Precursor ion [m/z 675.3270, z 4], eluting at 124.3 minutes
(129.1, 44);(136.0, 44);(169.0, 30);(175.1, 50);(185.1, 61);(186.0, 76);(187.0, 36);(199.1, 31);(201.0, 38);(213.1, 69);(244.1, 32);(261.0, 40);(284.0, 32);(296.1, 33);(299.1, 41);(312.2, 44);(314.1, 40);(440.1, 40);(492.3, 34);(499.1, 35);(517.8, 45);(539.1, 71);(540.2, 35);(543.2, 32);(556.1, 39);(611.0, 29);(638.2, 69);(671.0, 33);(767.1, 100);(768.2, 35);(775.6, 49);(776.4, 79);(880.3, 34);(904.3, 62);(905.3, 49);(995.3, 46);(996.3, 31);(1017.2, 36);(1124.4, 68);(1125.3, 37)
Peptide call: EKWLAEMEMPDTLEDLEVVQHR [95%]
Modifications: none
Formula: C117H184N30O39S2
Matched intensity: 45%
Bond coverage: 11 of 21
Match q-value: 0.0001
From protein: Spectrin beta chain, erythrocytic (SPTB, P11277)
Protein's organism: Homo sapiens
Precursor neutral mass: 2697.279 Da
Fragment assignments: 175.1 is y1, 312.2 is y2, 440.1 is y3, 517.8 is y13^3, 539.1 is y4, 611.0 is b5-NH3, 638.2 is y5, 671.0 is precursor-H2O^4, 767.1 is y6, 768.2 is y6+i, 775.6 is y13^2, 880.3 is y7, 995.3 is y8, 996.3 is y8+i, 1017.2 is b8, 1124.4 is y9, 1125.3 is y9+i

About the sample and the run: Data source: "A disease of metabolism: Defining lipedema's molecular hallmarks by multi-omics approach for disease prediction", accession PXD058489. Sample species: Homo sapiens. The sample: run type: fraction series; material: subcutaneous adipose tissue; fraction: gel slice 1. The proteins underwent trypsin digestion. Run on Orbitrap Fusion Lumos. The fragment scans are low resolution (about ±0.5 m/z).